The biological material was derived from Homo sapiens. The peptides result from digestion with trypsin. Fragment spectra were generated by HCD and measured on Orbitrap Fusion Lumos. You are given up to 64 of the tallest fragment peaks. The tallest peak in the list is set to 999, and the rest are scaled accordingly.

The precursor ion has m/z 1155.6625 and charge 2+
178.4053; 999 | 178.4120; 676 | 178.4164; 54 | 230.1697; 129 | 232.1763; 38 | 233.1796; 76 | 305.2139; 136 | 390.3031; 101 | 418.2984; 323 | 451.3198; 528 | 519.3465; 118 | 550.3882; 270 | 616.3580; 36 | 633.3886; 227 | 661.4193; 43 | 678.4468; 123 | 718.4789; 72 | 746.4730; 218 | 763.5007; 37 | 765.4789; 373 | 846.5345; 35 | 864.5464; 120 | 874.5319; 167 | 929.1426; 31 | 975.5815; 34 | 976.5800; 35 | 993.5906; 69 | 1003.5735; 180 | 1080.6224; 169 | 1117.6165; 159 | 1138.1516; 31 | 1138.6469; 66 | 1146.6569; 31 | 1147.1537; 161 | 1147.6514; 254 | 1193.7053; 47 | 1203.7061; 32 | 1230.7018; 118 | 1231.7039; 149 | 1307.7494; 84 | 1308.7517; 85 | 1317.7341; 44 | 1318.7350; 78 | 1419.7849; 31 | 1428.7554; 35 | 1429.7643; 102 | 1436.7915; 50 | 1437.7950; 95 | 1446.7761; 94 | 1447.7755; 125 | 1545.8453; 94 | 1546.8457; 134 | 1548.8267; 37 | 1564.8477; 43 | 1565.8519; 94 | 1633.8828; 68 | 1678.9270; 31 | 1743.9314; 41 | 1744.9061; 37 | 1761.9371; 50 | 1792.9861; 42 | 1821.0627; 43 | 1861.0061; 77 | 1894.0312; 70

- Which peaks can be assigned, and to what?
  305.2139 → intact tag
390.3031 → a_1
418.2984 → b_1
451.3198 → y_1
519.3465 → b_2
550.3882 → y_2
616.3580 → b_3-NH3
633.3886 → b_3
661.4193 → y_3-NH3
678.4468 → y_3
718.4789 → a_4
746.4730 → b_4
765.4789 → y_4
846.5345 → y_5-H2O
864.5464 → y_5
874.5319 → b_5
975.5815 → y_6-H2O
976.5800 → y_6-H2O isotope
993.5906 → y_6
1003.5735 → b_6
1080.6224 → y_7
1117.6165 → b_7
1146.6569 → p-H2O^2+
1147.1537 → p-NH3^2+
1147.6514 → p-NH3^2+ isotope
1193.7053 → y_8
1230.7018 → b_8
1231.7039 → b_8 isotope
1307.7494 → y_9
1308.7517 → y_9 isotope
1317.7341 → b_9
1428.7554 → b_10-H2O
1436.7915 → y_10
1446.7761 → b_10
1447.7755 → b_10 isotope
1545.8453 → b_11
1546.8457 → y_11-H2O
1564.8477 → y_11

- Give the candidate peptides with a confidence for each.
  1) (+304.21)-LTNLQENLSEVSQVK(+304.21)	very strong, 99%

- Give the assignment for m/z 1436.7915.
  It is y_10 at m/z 1436.7915: the last 10 residues (ENLSEVSQVK), charge 1+.

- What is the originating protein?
  CAP-Gly domain-containing linker protein 1 (CLIP1, P30622), residues 832 to 846.